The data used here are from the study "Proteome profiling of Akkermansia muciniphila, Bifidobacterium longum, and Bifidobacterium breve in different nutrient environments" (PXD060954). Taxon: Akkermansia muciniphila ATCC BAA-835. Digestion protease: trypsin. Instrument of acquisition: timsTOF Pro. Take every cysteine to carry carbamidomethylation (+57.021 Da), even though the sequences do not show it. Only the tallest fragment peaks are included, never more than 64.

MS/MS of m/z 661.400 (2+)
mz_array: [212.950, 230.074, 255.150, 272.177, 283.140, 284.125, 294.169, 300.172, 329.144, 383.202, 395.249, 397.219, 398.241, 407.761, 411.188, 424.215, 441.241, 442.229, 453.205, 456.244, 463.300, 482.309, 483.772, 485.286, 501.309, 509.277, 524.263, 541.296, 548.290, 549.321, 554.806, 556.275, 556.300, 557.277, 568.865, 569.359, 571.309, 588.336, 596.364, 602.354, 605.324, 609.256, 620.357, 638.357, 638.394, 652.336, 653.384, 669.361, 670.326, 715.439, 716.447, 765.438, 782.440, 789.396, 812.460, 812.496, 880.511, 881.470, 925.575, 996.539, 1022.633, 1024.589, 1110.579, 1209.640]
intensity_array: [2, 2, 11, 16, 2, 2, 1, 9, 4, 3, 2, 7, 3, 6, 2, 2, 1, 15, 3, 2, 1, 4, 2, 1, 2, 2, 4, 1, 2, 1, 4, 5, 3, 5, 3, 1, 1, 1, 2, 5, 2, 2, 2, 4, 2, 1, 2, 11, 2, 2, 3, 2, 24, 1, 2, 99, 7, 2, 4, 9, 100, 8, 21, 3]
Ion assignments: 501.309 -> y4 | 602.354 -> y5 | 715.439 -> y6 | 812.496 -> y7 | 925.575 -> y8 | 463.300 -> y8²⁺ | 1022.633 -> y9 | 300.172 -> b2 | 397.219 -> b3 | 398.241 -> y7-NH3²⁺ | 272.177 -> a2
Sequences that fit:
#1 WLPLPLTNVIR (prob. 0.99)
PTMs: none
Elemental formula: C64H104N16O14
Calculated monoisotopic mass: 1320.7918 Da
Intensity explained: 54%
Bonds covered: 6 of 10
Protein: Peptidoglycan glycosyltransferase (Amuc_0514, B2UNY2)
Residues: 203-213
Neutral mass: 1320.785 Da
Order taken from the database: W1-L2, N8-R11
Likely co-fragmented peptide: IVNDVLIDFFK/2 at m/z 661.87, with 442.229 -> b4 | 541.296 -> b5 | 556.275 -> y4 | 782.440 -> y6 | 1110.579 -> y9 | 1209.640 -> y10